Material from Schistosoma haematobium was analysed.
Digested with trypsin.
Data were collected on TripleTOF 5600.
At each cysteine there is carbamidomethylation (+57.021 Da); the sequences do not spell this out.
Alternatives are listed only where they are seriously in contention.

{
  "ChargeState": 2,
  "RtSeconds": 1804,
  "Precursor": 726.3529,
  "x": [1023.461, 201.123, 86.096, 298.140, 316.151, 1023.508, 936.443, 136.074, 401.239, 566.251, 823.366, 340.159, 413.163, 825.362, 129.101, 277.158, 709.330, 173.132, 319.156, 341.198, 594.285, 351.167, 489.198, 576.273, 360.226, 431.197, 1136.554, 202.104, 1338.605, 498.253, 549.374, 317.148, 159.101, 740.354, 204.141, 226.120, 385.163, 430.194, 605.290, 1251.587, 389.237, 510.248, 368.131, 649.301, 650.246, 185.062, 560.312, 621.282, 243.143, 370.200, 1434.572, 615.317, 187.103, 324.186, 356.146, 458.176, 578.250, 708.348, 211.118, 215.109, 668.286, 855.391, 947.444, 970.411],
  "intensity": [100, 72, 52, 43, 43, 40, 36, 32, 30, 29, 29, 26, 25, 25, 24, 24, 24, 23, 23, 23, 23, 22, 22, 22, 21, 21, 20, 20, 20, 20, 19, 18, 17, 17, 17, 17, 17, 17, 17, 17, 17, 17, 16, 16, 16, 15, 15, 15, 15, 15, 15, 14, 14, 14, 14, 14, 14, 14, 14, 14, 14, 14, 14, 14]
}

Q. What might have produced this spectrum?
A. ISDISLDNFQGDK
Match probability: 99%

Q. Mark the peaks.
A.
ion	m/z
y9	1023.461
b2	201.123
Imm-L/I	86.096
b3-H2O	298.140
b3	316.151
y8	936.443
y7	823.366
y1-H2O	129.101
a2	173.132
y3	319.156
y5	594.285
y5-H2O	576.273
y10	1136.554
y12	1338.605
b5-H2O	498.253
y4-NH3	430.194
y11	1251.587
y6	708.348

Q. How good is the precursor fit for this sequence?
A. The deviation from the calculated m/z of 726.3543 is -1.9 ppm.